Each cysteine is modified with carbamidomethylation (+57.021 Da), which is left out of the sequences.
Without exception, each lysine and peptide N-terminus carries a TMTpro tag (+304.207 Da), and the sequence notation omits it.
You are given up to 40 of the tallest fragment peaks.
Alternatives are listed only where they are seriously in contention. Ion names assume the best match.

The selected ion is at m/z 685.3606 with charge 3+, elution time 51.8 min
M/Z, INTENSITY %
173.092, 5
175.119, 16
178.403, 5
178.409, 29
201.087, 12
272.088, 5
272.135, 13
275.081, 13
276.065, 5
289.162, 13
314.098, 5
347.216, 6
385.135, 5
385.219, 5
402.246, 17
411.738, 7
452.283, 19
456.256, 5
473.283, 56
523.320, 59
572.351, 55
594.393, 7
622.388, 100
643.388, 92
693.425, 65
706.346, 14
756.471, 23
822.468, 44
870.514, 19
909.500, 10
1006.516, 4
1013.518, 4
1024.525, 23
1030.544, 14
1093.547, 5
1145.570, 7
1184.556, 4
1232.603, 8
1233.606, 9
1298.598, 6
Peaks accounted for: y1 +R at 175.119; y2 +N at 289.162; y3 +L at 402.246; y4 +A at 473.283; y5 +V at 572.351; y6 +A at 643.388; y7 +L at 756.471; y8 +N at 870.514; y9 +C at 1030.544; y10 +D at 1145.570; y11 +S at 1232.603; b1 +F at 452.283; b2 +A at 523.320; b3 +V at 622.388; b4 +A at 693.425; b5 +E at 822.468; b6 +S at 909.500; b7 +D at 1024.525; b8 +C at 1184.556; b9 +N at 1298.598; y2-17 at 272.135; y3-17 at 385.219; y4-17 at 456.256; y9-17 at 1013.518; b7-18 at 1006.516; a3 at 594.393; internal AE-28 at 173.092; internal AE at 201.087; internal CN at 275.081; internal DC at 276.065; y11 M+1 at 1233.606
Top candidate: FAVAESDCNLAVALNR (prob. 99%)
Modified residues: only the fixed ones
Elemental formula: C82[13C]7H145N23[15N]2O28S
Mass error: +0.6 ppm
Backbone bonds with an ion: 15 of 15
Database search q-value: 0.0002
Source protein: RNA polymerase II-associated protein 3 (RPAP3, Q9H6T3)
Residues: 183-198
Taxon: Homo sapiens
Observed mass: 2053.060 Da

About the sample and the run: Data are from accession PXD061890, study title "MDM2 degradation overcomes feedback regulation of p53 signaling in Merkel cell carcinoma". Sampled organism(s): Homo sapiens. Protease: trypsin. MS/MS on Orbitrap Fusion Lumos, fragmentation by HCD.